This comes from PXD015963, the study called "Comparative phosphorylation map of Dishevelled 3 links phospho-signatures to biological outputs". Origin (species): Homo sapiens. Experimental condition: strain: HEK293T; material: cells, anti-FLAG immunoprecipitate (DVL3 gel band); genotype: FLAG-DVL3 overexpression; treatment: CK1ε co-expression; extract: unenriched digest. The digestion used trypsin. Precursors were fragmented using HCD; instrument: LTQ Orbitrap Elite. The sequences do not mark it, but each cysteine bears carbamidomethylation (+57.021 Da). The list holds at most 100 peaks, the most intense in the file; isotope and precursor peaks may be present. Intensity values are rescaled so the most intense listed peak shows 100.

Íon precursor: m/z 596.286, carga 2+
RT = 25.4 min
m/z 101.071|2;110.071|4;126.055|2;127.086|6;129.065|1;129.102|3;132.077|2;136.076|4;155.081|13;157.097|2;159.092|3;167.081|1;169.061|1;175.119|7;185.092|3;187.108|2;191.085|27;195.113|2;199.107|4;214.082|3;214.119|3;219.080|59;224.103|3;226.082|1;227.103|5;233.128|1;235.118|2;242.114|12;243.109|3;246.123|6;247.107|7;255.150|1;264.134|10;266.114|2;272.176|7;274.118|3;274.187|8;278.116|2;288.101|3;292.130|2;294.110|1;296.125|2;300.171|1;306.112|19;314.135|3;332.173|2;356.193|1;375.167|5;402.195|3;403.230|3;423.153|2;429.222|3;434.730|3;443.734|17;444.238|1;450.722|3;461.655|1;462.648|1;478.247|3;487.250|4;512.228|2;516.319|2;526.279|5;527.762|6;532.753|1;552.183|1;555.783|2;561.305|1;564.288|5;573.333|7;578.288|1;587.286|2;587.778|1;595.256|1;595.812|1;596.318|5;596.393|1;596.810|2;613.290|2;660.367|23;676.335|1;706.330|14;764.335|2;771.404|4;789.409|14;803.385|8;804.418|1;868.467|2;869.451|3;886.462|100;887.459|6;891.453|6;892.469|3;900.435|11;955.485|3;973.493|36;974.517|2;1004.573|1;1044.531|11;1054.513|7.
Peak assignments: y1 175.119; y2 274.187; y3 403.230; y4 516.319; y5 573.333; y6 660.367; y7 789.409; y8 886.462; y8 2+ 443.734; y9 973.493; y9 2+ 487.250; y10 1044.531; b2 219.080; b3 306.112; y7-H2O 771.404; y8-H2O 2+ 434.730; y9-H2O 955.485; y9-H2O 2+ 478.247; b2-CH4SO 155.081; b3-CH4SO 242.114; b3-H2O 288.101; a2 191.085; a3 278.116; precursor-CH4SO 2+ 564.288; precursor-H2O 2+ 587.286; precursor-NH3 2+ 587.778; internal SP-CO 157.097; internal SP-H2O 167.081; internal SP 185.092; internal PE-CO 199.107; internal PE 227.103; internal SPE-H2O 296.125; internal SPE 314.135; y8 2+ isotope 444.238; y8 isotope 887.459
Potential peptides:
* M(+15.99)ASPESGLEVR (prob. 99%)
Formula: C48H82N14O19S; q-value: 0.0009; Protein's organism: Homo sapiens; Cleavage: one end was not made by the enzyme